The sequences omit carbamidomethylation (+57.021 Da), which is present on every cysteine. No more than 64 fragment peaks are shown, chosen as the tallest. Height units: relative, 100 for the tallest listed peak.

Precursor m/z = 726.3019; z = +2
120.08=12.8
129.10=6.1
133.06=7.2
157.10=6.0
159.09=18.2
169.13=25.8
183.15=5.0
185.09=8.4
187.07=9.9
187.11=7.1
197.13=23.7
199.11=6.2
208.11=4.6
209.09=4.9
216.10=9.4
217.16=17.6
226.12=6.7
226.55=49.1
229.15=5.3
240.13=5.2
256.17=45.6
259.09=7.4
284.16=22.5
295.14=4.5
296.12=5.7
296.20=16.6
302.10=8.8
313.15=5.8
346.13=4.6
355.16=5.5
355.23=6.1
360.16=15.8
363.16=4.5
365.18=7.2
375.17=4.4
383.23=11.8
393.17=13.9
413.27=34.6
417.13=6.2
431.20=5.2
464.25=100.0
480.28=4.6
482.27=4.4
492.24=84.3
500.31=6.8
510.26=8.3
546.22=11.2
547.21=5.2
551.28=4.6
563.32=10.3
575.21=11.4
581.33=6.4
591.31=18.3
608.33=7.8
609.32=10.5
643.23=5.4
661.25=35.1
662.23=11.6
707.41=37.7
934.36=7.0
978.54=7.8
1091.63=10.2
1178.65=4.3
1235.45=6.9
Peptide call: WSDGEPFDADDVV
ID confidence: weak
Annotation: Imm-F at 120.08; Imm-W at 159.09; y2 at 217.16; a5 at 547.21; b5 at 575.21; b8 at 934.36; b11 at 1235.45

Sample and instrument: Origin (species): Fervidobacterium changbaicum. Conditions of this sample: strain: CBS-1; genome: CP026721. Digestion was done with trypsin. Note that the instrument was Orbitrap Exploris 480.